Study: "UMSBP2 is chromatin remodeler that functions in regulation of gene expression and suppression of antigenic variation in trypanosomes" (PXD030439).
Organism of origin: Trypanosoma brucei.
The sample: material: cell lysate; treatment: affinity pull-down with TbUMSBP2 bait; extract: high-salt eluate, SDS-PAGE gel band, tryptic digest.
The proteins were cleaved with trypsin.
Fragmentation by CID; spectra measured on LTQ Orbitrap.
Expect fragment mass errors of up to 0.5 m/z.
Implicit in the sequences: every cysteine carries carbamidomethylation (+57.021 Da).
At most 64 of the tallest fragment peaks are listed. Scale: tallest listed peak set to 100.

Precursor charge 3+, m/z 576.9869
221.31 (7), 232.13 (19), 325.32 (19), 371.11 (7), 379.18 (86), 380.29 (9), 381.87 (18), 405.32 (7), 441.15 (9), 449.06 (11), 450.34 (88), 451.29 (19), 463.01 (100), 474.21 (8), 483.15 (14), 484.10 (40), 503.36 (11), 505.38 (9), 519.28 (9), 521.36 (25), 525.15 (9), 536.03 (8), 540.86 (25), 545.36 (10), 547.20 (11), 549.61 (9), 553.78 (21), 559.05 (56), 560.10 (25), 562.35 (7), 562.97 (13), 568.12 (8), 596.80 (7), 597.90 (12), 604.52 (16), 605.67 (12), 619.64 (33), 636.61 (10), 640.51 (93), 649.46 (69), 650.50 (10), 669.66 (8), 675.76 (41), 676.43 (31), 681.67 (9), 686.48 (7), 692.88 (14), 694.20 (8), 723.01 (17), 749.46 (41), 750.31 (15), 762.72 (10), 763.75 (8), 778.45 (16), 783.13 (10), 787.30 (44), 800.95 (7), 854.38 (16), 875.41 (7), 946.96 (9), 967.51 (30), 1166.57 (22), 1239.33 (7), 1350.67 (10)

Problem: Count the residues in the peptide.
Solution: Its length is 17 residues.

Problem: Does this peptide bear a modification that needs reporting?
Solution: No.

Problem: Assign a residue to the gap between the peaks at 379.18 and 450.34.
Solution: A difference of 71.16 is observed; it matches alanine (A), residue mass 71.04.

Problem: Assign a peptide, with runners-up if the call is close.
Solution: GVQGNDVIALLQAAFGR
Posterior probability: 0.99

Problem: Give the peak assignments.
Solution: y(2) at 232.13, y(6)(2+) or b(4)-NH3 at 325.32, y(3) at 379.18, y(3) iso1 at 380.29, y(7)(2+) at 381.87, y(4) at 450.34, y(4) iso1 at 451.29, y(9)(2+) at 474.21, b(10)(2+) at 484.10, y(5)-H2O at 503.36, y(5) at 521.36, b(11)(2+) at 540.86, b(13)(2+) at 640.51, y(6) at 649.46, y(6) iso1 at 650.50, b(14)(2+) at 675.76, y(13)(2+) at 694.20, y(14)(2+) at 723.01, b(15)(2+) at 749.46, y(15)(2+) at 787.30, b(9) at 854.38, y(8) at 875.41, b(10) at 967.51, b(14) at 1350.67

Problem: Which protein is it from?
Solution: Phosphotransferase (Tb10.70.5800, Q38C41), residues 185 to 201 (other genes whose proteins hold it: 1).